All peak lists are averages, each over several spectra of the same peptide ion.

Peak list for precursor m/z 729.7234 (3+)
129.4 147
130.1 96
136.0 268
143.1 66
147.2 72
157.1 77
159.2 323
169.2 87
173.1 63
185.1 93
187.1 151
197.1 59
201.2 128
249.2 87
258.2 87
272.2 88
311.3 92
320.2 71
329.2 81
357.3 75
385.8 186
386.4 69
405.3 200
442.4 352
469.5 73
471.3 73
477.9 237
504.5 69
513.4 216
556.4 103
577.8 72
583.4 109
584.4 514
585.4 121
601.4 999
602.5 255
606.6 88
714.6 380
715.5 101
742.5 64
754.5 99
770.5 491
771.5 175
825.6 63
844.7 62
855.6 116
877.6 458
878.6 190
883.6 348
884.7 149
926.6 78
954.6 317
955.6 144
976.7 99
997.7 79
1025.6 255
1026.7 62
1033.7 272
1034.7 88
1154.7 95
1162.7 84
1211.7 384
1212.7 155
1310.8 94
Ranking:
#1 RAENIWLAAEGVYLPVNGSK	secure, 99%
Theoretical neutral mass: 2186.1484 Da; Matched intensity: 81%
Assigned peaks:
147.2 → y1
159.2 → imm(W)
329.2 → a3
357.3 → b3
385.8 → b6^2
405.3 → y4
442.4 → b7^2
471.3 → b4
477.9 → b8^2
504.5 → y5
513.4 → b9^2
556.4 → a5
577.8 → b10^2
583.4 → y6-H2O
584.4 → b5
585.4 → b5 13C
601.4 → y6
602.5 → y6 13C
606.6 → b11^2
714.6 → y7
715.5 → y7 13C
742.5 → a6
770.5 → b6
771.5 → b6 13C
855.6 → a7
877.6 → y8
878.6 → y8 13C
883.6 → b7
884.7 → b7 13C
926.6 → a8
954.6 → b8
955.6 → b8 13C
976.7 → y9
997.7 → a9
1025.6 → b9
1026.7 → b9 13C
1033.7 → y10
1034.7 → y10 13C
1154.7 → b10
1162.7 → y11
1211.7 → b11
1212.7 → b11 13C
1310.8 → b12

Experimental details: This one is from Zea mays. How were the ions fragmented? By HCD. Fragment m/z values are accurate only to about 0.5.